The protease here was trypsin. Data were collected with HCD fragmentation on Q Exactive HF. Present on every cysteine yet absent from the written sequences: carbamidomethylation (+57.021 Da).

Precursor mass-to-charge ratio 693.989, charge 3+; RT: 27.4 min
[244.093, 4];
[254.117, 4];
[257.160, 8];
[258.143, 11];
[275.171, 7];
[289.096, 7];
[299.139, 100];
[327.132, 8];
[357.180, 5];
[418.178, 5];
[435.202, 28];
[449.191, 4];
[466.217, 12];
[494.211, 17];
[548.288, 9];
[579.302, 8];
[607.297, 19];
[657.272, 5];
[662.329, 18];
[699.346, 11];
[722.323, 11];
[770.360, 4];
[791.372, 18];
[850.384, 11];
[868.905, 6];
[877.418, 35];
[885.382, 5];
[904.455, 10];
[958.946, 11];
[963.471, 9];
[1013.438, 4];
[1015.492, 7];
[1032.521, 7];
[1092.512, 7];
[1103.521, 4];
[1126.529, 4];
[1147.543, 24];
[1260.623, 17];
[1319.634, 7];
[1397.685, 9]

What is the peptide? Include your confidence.
YYGGNQHIDQIENLCQK (almost certain, 99%)

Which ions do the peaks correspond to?
m/z 244.093: int(DQ)
m/z 257.160: y2-H2O
m/z 258.143: y2-NH3
m/z 275.171: y2
m/z 289.096: int(CQ)
m/z 299.139: a2
m/z 327.132: b2
m/z 418.178: y3-NH3
m/z 435.202: y3
m/z 548.288: y4
m/z 662.329: y5
m/z 699.346: y11^2
m/z 791.372: y6
m/z 868.905: y15-NH3^2
m/z 877.418: y15^2
m/z 904.455: y7
m/z 958.946: y16^2
m/z 1015.492: y8-NH3
m/z 1032.521: y8
m/z 1147.543: y9
m/z 1260.623: y10
m/z 1397.685: y11

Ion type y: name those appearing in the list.
y2, y3, y4, y5, y6, y7, y8, y9, y10, y11, y15 and y16.

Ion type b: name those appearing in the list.
b2.